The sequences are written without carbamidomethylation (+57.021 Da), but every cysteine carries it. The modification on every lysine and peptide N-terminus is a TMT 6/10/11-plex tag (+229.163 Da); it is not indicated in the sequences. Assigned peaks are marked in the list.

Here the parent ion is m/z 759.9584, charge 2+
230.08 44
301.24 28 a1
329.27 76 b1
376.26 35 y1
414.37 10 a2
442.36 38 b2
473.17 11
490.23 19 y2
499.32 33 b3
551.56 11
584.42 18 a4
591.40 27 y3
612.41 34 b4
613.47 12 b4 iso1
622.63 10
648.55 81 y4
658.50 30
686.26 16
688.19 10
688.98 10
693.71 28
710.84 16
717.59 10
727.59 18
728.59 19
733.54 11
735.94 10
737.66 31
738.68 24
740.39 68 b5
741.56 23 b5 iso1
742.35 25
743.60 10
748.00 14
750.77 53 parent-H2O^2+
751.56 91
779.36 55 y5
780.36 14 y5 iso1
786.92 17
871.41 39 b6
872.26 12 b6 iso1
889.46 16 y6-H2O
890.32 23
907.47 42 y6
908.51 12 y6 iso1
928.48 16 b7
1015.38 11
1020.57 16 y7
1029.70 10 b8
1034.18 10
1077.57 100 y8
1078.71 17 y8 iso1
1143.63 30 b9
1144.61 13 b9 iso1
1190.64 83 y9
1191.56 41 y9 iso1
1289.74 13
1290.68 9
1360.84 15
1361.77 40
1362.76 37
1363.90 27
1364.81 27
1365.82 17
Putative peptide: VIGLQMGTNK
Estimated probability: 99%
Elemental formula: C61[13C]8H121N15[15N]2O18S | Monoisotopic mass: 1517.9005 Da | Mass error: +1.1 ppm | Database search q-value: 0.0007 | Observed mass: 1517.902 Da | Termini: one end was not made by the enzyme

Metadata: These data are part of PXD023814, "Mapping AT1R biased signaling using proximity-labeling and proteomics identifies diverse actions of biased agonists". Organism: Homo sapiens. Conditions of this sample: material: cells (streptavidin-enriched proximity-labeled proteins); genotype: doxycycline-inducible AT1R-APEX overexpression; extract: biotin-streptavidin enrichment; method: TMT multiplexed labeling, Orbitrap. The sample was digested using trypsin. Spectra were acquired by CID fragmentation. Fragments were measured at unit resolution, so match them within 0.5 m/z.